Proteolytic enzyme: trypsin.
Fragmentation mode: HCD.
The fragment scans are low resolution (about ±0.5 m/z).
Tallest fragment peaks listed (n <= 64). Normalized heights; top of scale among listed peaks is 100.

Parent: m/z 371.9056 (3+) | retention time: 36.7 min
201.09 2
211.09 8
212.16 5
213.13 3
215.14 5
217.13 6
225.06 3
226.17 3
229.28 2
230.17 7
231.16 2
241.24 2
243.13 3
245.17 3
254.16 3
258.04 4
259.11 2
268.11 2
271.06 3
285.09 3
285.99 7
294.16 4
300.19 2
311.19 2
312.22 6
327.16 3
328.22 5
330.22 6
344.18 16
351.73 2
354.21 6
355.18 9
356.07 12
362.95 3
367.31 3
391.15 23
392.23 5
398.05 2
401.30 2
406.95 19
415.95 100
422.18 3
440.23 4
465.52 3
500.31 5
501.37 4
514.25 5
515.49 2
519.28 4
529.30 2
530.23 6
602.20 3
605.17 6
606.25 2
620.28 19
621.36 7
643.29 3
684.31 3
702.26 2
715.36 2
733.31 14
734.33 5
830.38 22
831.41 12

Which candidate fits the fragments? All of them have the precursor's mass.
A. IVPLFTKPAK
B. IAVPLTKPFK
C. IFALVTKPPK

B (IAVPLTKPFK).

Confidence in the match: 0.99
What each peak is: y2 294.16, y3 391.15, y3 iso1 392.23, y7-H2O^2+ 406.95, y7^2+ 415.95, y4 519.28, y5 620.28, y5 iso1 621.36, y6 733.31, y6 iso1 734.33, y7 830.38, y7 iso1 831.41